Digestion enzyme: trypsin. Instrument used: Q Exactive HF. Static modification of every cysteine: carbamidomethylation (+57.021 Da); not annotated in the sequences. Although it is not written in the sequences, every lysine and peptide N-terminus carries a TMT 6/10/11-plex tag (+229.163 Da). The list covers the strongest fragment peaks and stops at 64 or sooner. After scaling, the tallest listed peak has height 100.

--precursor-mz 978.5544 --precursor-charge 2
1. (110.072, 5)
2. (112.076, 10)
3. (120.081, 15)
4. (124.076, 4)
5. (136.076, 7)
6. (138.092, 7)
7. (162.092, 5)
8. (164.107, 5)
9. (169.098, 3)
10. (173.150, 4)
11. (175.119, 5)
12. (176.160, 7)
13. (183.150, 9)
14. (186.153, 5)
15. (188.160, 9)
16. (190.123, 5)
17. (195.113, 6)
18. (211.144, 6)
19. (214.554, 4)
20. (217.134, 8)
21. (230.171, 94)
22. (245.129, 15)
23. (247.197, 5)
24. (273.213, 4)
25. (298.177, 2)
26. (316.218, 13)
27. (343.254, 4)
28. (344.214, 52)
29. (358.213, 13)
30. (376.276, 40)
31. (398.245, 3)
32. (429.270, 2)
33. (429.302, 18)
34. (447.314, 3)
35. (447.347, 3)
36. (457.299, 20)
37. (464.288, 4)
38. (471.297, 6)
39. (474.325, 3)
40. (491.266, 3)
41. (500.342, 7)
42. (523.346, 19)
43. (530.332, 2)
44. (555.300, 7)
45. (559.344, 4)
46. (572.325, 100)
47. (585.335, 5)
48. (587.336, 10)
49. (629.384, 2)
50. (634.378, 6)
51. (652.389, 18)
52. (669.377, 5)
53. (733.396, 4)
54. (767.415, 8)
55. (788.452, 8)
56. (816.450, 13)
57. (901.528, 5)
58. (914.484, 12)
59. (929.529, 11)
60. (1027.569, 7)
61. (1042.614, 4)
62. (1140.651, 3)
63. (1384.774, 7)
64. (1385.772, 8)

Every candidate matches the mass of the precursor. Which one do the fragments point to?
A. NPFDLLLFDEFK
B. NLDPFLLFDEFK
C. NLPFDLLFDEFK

The answer is B. Counting the matched b and y ions gives 11 for A, 15 for B and 12 for C.

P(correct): 99%
Annotated peaks:
572.33  b3
230.17  intact tag
344.21  b1
376.28  y1
457.30  b2
523.35  y2
652.39  y3
429.30  a2
245.13  internal PF
120.08  immonium F
816.45  b5
358.21  internal PFL
316.22  a1
914.48  y5
929.53  b6
217.13  internal PF-CO
767.42  y4
1385.77  y9 M+1
788.45  a5
1027.57  y6
1384.77  y9
555.30  b3-NH3
471.30  internal PFLL
634.38  y3-H2O
669.38  b4
733.40  internal PFLLFD
1042.61  b7
1140.65  y7